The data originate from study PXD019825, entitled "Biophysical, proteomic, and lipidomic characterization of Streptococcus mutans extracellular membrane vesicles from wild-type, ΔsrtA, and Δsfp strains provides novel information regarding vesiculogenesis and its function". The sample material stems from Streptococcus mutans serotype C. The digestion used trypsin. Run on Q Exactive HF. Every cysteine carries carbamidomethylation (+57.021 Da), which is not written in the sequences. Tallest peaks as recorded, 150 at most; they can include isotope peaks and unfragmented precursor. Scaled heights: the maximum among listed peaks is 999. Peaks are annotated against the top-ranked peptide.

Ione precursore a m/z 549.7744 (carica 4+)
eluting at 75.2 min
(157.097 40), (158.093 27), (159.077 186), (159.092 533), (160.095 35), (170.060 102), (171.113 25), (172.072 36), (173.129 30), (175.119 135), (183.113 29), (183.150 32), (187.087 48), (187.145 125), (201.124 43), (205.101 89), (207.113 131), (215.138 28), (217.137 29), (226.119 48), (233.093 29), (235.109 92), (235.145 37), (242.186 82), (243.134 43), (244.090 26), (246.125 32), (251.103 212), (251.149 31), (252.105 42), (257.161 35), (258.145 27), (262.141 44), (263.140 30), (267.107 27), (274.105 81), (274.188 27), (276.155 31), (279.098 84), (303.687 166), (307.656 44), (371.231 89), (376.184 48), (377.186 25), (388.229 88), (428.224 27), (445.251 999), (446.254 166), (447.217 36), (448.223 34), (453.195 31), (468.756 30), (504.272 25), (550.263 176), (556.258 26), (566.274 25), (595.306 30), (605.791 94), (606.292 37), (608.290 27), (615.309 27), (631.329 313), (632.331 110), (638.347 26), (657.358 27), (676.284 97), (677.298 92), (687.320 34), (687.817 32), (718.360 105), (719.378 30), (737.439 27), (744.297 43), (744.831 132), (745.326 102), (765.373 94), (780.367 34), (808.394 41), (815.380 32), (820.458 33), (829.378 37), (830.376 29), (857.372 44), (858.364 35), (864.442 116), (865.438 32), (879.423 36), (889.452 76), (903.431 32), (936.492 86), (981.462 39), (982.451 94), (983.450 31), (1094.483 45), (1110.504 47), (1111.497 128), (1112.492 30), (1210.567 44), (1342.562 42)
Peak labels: 158.093 -> y1-NH3 | 159.092 -> immonium W | 160.095 -> immonium W M+1 | 172.072 -> internal-GN | 175.119 -> y1 | 215.138 -> internal-EL-CO | 242.186 -> b2 | 243.134 -> internal-EL | 251.149 -> internal-HI | 257.161 -> y2-NH3 | 258.145 -> internal-KE | 267.107 -> internal-EH | 274.188 -> y2 | 307.656 -> y5-NH3^2 | 371.231 -> b3 | 388.229 -> y3 | 428.224 -> y4-NH3 | 445.251 -> y4 | 446.254 -> y4 M+1 | 468.756 -> b7^2 | 566.274 -> internal-LWEH | 631.329 -> y5 | 632.331 -> y5 M+1 | 718.360 -> y6 | 815.380 -> y7-H2O | 936.492 -> b7
Top hit: LKELWEHIAQDDSWGNVR
Match confidence: 99%
PTMs: none
Chemical formula: C98H146N28O30
Mass error: -3.4 ppm
Matched intensity: 43%
Cleavages seen: 9 of 17
Protein: 7-carboxy-7-deazaguanine synthase (queE, A0AAX1K464)
Location: 205-222
Measured neutral mass: 2195.068 Da
Residues the ladder does not order: L1-K2, L4-H7, I8-D12